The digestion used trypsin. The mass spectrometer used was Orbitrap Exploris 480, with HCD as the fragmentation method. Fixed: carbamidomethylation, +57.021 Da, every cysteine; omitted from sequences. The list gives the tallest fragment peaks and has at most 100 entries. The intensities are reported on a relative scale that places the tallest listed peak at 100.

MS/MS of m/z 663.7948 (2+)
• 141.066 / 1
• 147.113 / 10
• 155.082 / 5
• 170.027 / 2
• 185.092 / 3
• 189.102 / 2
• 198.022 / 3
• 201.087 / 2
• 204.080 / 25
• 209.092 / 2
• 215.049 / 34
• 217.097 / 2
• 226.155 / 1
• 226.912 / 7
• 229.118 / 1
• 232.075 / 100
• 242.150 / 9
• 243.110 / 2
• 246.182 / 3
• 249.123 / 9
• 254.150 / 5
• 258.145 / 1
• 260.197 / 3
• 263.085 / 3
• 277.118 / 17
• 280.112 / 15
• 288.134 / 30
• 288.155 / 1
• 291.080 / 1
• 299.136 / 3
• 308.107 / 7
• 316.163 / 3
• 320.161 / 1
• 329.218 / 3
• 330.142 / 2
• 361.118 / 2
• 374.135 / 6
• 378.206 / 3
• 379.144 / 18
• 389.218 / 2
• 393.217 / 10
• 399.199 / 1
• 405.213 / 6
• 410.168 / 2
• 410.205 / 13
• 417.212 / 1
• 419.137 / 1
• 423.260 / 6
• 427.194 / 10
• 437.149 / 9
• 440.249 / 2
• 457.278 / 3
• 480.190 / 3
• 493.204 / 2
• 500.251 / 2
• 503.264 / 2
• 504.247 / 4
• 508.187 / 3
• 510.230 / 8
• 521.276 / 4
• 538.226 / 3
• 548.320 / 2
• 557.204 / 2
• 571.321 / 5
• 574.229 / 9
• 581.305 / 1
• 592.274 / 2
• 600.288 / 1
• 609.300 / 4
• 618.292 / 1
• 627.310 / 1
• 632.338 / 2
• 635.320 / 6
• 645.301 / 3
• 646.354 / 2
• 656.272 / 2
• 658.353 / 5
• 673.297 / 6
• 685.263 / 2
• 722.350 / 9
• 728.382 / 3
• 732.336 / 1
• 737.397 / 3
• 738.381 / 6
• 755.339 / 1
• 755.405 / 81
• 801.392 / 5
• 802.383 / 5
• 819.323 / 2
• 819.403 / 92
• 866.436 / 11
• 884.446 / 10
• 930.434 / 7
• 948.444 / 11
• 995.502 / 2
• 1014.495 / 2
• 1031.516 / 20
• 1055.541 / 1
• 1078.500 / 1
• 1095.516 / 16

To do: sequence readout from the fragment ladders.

The precursor's neutral mass is 1325.575 Da, given m/z 663.7948 and charge 2+.

y series, C-terminal residue first, counted from water plus a proton (19.018):
y1 147.113: +128.095 = K
y2 246.182: +99.069 = V
y3 393.217: +147.035 = M(+15.99)
y4 521.276: +128.059 = Q
y5 635.320: +114.044 = N
y6 722.350: +87.030 = S
y7 819.403: +97.053 = P
y8 948.444: +129.041 = E
y9 1095.516: +147.072 = F
Gap between the last y ion and the whole peptide (MH+): 231.07 = a gap that may be A + C(+57.02) (this step gives no order)

b series, reading in from the N-terminus, initial value a proton (1.007):
b2 232.075: +231.068 = a gap that may be A + C(+57.02) (this step gives no order)
b3 379.144: +147.069 = F
b4 508.187: +129.043 = E

Partial sequence: {231.068}FEPSNQM(+15.99)VK.

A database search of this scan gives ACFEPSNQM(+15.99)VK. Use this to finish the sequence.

231.068: AC(+57.02), 231.068 by calculation
Calculated mass 1325.574 Da; observed 1325.575 Da.

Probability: 99%
Fragment matches:
- y1, 147.113
- y2, 246.182
- y3, 393.217
- y4, 521.276
- y5, 635.320
- y6, 722.350
- y7, 819.403
- y7^2+, 410.205
- y8, 948.444
- y9, 1095.516
- b2, 232.075
- b3, 379.144
- b4, 508.187
- y3-CH4SO, 329.218
- y4-CH4SO, 457.278
- y4-H2O, 503.264
- y4-NH3, 504.247
- y5-CH4SO, 571.321
- y5-NH3, 618.292
- y6-CH4SO, 658.353
- y7-CH4SO, 755.405
- y7-H2O, 801.392
- y7-NH3, 802.383
- y7-CH4SO^2+, 378.206
- y8-CH4SO, 884.446
- y8-H2O, 930.434
- y9-CH4SO, 1031.516
- a2, 204.080
- a4, 480.190
- internal PS, 185.092
- internal NQ, 243.110
- internal FE-CO, 249.123
- internal FE, 277.118
- internal CF-CO, 280.112
- internal PSN, 299.136
- internal CF, 308.107
- internal SNQ, 330.142
- internal CFE-H2O, 419.137
- internal PSNQ, 427.194
- internal CFE, 437.149
- internal PSNQM(+15.99), 574.229
- internal PSNQM(+15.99)V, 673.297